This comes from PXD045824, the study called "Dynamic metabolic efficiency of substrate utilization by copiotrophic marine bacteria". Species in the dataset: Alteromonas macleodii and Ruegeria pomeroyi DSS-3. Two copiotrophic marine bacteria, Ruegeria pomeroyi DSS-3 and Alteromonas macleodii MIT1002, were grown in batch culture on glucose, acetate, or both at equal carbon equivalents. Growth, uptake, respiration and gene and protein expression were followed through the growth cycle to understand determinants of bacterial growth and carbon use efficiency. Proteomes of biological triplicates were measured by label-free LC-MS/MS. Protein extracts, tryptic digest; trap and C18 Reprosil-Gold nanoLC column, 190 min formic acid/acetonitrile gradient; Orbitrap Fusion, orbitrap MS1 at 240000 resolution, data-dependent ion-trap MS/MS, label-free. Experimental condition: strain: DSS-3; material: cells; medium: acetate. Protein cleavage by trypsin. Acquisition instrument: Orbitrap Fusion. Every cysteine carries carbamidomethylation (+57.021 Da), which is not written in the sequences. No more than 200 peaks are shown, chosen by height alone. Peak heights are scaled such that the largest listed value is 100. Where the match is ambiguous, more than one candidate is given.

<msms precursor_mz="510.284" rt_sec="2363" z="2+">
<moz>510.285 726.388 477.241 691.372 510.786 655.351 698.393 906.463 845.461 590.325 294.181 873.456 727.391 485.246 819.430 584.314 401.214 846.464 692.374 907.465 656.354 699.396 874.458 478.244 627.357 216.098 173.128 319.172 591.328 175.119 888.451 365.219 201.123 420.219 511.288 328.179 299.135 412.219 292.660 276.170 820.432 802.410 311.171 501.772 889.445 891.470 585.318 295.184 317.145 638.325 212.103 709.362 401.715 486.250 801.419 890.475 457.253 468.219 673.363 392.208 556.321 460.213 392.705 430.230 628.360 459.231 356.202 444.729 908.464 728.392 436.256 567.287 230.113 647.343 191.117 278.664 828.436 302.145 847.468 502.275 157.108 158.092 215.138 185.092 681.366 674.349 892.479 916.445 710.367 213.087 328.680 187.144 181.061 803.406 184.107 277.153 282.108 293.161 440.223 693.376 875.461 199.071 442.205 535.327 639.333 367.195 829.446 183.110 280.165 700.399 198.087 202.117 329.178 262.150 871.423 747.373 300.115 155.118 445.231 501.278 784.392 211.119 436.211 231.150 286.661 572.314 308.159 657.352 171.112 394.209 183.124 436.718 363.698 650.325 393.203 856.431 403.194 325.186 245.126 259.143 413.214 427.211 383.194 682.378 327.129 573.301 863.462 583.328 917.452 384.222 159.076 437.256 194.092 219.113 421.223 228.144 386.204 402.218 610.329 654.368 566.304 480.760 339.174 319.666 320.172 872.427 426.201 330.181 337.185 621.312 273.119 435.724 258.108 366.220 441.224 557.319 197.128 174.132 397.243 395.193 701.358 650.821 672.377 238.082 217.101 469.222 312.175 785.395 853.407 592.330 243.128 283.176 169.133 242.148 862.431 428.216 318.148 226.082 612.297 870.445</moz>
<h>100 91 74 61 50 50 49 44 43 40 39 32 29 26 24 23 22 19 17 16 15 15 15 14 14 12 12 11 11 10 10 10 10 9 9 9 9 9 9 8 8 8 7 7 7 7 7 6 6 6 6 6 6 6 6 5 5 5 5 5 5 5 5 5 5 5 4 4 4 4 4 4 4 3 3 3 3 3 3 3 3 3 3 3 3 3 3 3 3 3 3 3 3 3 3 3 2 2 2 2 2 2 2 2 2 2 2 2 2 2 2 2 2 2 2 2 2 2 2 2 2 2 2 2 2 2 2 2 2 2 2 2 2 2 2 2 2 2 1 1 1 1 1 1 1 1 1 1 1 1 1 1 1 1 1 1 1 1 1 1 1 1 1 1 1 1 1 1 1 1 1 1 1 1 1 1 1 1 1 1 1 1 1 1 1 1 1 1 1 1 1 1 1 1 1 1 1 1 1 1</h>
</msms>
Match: RAQEVAAFK
Conf.: secure, 99%
Mods: none | Bond coverage: 8 of 8 | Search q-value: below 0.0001 | Protein: NAD(P) transhydrogenase subunit alpha (pntA, Q5LPM8) | Protein positions: 400-408 | Neutral mass: 1018.553 Da
Ions assigned: 510.285 (p++); 726.388 (b7); 510.786 (p++ isotope); 655.351 (b6); 698.393 (a7); 845.461 (a8); 294.181 (y2); 873.456 (b8); 727.391 (b7 isotope); 485.246 (b4); 584.314 (b5); 846.464 (a8 isotope); 656.354 (b6 isotope); 699.396 (a7 isotope); 874.458 (b8 isotope); 627.357 (a6); 319.172 (b6-H2O++); 365.219 (y3); 511.288 (p++ 2nd isotope); 328.179 (b6++); 292.660 (b5++); 276.170 (y2-H2O); 501.772 (p-NH3++); 585.318 (b5 isotope); 295.184 (y2 isotope); 638.325 (b6-NH3); 709.362 (b7-NH3); 486.250 (b4 isotope); 457.253 (a4); 468.219 (b4-NH3); 556.321 (a5); 628.360 (a6 isotope); 356.202 (b3); 728.392 (b7 2nd isotope); 436.256 (y4); 567.287 (b5-NH3); 647.343 (y6-NH3); 847.468 (a8 2nd isotope); 502.275 (p-NH3++ isotope); 710.367 (b7-NH3 isotope); 328.680 (b6++ isotope); 277.153 (y2-NH3); 293.161 (b5++ isotope); 875.461 (b8 2nd isotope); 535.327 (y5); 639.333 (b6-NH3 isotope); 700.399 (a7 2nd isotope); 329.178 (b6++ 2nd isotope); 501.278 (p-H2O++); 211.119 (b2-NH3); 657.352 (b6 2nd isotope); 363.698 (b7++); 856.431 (b8-NH3); 863.462 (y8); 437.256 (y4 isotope); 228.144 (b2); 566.304 (b5-H2O); 339.174 (b3-NH3); 319.666 (b6-NH3++); 366.220 (y3 isotope); 557.319 (a5 isotope); 469.222 (b4-NH3 isotope); 243.128 (b4++); 242.148 (int. VAA); 428.216 (int. AQEV)
Likely interfering peptide: ISQTLGTGSR, 2+, precursor 510.28. Ions: 175.119 (y1); 201.123 (b2); 262.150 (y2); 420.219 (y4); 430.230 (b4); 477.241 (y5); 590.325 (y6); 691.372 (y7); 819.430 (y8); 906.463 (y9)